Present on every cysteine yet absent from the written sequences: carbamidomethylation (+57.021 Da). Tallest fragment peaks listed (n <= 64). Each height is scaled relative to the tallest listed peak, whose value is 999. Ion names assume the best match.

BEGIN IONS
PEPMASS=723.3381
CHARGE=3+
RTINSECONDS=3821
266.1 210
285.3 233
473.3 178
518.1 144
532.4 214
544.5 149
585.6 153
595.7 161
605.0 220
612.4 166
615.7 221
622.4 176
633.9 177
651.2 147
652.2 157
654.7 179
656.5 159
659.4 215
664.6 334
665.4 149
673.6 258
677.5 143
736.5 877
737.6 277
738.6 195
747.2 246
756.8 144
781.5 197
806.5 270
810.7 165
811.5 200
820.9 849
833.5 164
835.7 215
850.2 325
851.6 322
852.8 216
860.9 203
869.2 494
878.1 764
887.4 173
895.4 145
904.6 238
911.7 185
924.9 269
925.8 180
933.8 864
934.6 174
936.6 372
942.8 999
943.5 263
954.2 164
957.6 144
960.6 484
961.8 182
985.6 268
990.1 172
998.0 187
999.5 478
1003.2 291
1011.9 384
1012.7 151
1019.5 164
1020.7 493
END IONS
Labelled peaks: b3 (285.3); y4 (532.4); y10++ (605.0); b11++ or b6-NH3 (659.4); y11++ (673.6); y6 (736.5); y6 isotope (737.6); y12++ (747.2); b7-NH3 (806.5); y7-H2O (833.5); y7 (851.6); y7 isotope (852.8); y14++ (878.1); y15++ (942.8); b8 (960.6); b17++ (1011.9)
First choice: GNLEDFFHRNSDGFFTHK
Conf.: high
Mass error: +2.5 ppm | Intensity explained: 35% | Backbone bonds with an ion: 9 of 17 | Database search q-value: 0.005 | Order taken from the database: G1-L3, D5-F6, R9-S11, G13-F14, F15-H17

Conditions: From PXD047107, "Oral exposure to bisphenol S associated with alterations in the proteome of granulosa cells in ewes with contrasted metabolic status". The sample was sourced from Ovis aries. The sample: strain: Ile-de-France; material: granulosa cells from preovulatory follicles; fraction: gel band 2. The digest was prepared with trypsin. Data acquired on LTQ Orbitrap Velos. Fragment masses are of low resolution, good to about 0.5 m/z.